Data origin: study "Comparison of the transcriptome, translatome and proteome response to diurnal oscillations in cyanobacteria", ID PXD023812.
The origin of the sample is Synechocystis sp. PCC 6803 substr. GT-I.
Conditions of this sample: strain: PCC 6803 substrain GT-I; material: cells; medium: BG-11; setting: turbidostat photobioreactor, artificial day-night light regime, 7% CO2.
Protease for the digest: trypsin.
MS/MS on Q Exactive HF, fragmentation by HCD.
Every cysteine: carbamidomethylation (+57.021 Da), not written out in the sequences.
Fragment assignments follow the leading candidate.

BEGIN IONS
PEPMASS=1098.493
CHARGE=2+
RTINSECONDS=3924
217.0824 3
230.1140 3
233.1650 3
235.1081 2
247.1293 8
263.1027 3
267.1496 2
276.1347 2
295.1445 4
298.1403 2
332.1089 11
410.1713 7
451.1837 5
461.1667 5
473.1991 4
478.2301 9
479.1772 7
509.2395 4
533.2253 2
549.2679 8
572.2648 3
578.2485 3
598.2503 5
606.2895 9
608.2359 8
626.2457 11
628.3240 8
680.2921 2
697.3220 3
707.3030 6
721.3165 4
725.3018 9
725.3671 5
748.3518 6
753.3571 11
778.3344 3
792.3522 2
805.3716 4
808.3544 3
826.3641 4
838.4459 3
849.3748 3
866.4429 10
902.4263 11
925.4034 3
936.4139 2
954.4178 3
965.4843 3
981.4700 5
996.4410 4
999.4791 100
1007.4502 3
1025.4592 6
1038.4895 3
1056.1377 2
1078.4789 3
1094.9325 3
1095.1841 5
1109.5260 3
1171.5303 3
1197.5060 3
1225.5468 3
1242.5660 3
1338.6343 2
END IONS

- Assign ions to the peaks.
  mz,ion
247.1293,y2 +ID
748.3518,y7
805.3716,y8 +G
902.4263,y9 +P
999.4791,y10 +P
1171.5303,y12 +GD
1242.5660,y13 +A
217.0824,b2 +SE
332.1089,b3 +D
479.1772,b4 +F
626.2457,b5 +F
826.3641,b7 +VT
954.4178,b8 +Q
1025.4592,b9 +A
1197.5060,b11 +GD
981.4700,y10-H2O
461.1667,b4-H2O
608.2359,b5-H2O
707.3030,b6-H2O
808.3544,b7-H2O
936.4139,b8-H2O
1007.4502,b9-H2O
451.1837,a4
598.2503,a5
230.1140,internal-TQ
235.1081,internal-DF-CO
263.1027,internal-DF
267.1496,internal-FF-CO
276.1347,internal-AGF
295.1445,internal-FF
298.1403,internal-PEA
410.1713,internal-DFF
478.2301,internal-PPGPE
509.2395,internal-DFFV
549.2679,internal-PPGPEA

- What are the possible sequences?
  SEDFFVTQAGDPPGPEAGFID, probability 99%